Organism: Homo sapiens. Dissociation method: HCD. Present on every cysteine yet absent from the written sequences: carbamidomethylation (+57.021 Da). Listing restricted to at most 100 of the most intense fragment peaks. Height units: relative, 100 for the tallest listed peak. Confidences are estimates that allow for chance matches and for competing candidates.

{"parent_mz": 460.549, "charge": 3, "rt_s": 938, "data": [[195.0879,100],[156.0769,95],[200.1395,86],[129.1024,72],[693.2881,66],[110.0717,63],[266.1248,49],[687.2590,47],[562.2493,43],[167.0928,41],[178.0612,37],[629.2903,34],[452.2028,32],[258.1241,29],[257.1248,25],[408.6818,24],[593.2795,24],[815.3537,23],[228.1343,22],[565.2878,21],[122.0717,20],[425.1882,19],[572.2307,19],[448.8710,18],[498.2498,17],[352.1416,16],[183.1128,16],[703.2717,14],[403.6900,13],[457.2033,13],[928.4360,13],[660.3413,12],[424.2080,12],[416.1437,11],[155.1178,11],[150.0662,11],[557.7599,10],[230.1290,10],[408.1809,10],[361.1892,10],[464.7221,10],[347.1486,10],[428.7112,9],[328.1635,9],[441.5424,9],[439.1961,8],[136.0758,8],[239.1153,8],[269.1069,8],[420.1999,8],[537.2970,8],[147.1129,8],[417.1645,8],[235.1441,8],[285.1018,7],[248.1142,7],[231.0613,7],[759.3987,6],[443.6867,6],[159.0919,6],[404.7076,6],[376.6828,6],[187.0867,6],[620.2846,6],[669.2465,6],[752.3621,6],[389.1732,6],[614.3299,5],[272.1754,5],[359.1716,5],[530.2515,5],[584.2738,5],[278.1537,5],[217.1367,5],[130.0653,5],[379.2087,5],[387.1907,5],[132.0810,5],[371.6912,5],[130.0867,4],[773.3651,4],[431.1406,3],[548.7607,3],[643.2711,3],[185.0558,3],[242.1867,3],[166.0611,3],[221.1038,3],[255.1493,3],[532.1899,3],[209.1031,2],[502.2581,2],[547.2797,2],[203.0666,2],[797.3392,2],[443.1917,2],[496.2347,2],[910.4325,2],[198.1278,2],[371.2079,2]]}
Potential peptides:
* GHAWLKDDEATH - 99%
Mods: none
Chemical formula: C60H86N18O20
Monoisotopic mass: 1378.6266 Da
Bond coverage: 11 of 11
Order taken from the database: none
Ions assigned:
- 110.0717: immonium H
- 156.0769: y1
- 159.0919: immonium W
- 167.0928: a2
- 195.0879: b2
- 203.0666: int DD-CO
- 209.1031: int HA
- 230.1290: int AW-CO
- 231.0613: int DD
- 239.1153: y2-H2O
- 242.1867: int LK
- 248.1142: b3-H2O
- 257.1248: y2
- 258.1241: int AW
- 266.1248: b3
- 328.1635: y3
- 371.2079: int AWL
- 404.7076: b7++
- 408.1809: y7++
- 417.1645: int DEAT
- 424.2080: a4
- 431.1406: int DDEA
- 439.1961: y4-H2O
- 441.5424: y11+++
- 452.2028: b4
- 457.2033: y4
- 464.7221: y8++
- 537.2970: a5
- 547.2797: b5-H2O
- 548.7607: y9-H2O++
- 557.7599: y9++
- 565.2878: b5
- 572.2307: y5
- 584.2738: y10-H2O++
- 593.2795: y10++
- 669.2465: y6-H2O
- 687.2590: y6
- 797.3392: y7-H2O
- 815.3537: y7
- 910.4325: y8-H2O
- 928.4360: y8